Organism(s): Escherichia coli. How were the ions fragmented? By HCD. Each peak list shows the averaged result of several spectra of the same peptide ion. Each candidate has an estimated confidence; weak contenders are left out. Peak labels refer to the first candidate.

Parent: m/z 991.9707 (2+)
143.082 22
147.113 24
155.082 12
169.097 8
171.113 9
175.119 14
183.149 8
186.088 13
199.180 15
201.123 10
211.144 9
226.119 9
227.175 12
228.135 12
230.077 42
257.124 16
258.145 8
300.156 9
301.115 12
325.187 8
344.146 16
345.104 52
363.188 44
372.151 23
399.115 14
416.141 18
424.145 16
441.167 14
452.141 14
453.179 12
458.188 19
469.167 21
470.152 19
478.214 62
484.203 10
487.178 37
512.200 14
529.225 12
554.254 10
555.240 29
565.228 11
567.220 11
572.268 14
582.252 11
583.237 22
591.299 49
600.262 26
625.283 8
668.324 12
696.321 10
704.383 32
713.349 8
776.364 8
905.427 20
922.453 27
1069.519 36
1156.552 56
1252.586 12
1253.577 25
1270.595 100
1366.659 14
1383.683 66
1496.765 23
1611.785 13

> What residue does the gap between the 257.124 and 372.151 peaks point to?
Gap of 115.027 observed, consistent with residue mass 115.027 for aspartate (D).

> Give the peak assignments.
y1 at 147.113 | y3 at 363.188 | y4 at 478.214 | y5 at 591.299 | y6 at 704.383 | y7 at 922.453 | y8 at 1069.519 | y9 at 1156.552 | y10 at 1270.595 | y11 at 1383.683 | y12 at 1496.765 | y13 at 1611.785 | b2 at 143.082 | b3 at 257.124 | b4 at 372.151 | b5 at 487.178 | b6 at 600.262 | b7 at 713.349 | y2-H2O at 258.145 | y7-NH3 at 905.427 | y10-H2O at 1252.586 | y10-NH3 at 1253.577 | y11-NH3 at 1366.659 | b5-H2O at 469.167 | b5-NH3 at 470.152 | b6-H2O at 582.252 | b6-NH3 at 583.237 | b7-NH3 at 696.321 | a6 at 572.268 | internal AN at 186.088 | internal LL-CO at 199.180 | internal LL at 227.175 | internal LN at 228.135 | internal ND at 230.077 | internal AND at 301.115 | internal DDL at 344.146 | internal NDD at 345.104 | internal ANDD at 416.141 | internal SFW(+31.99) at 453.179 | internal NDDL at 458.188 | internal NSFW(+31.99) at 567.220

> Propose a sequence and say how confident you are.
AANDDLLNSFW(+31.99)LLDSEK (confidence 99%)

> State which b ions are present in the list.
b2, b3, b4, b5, b6 and b7.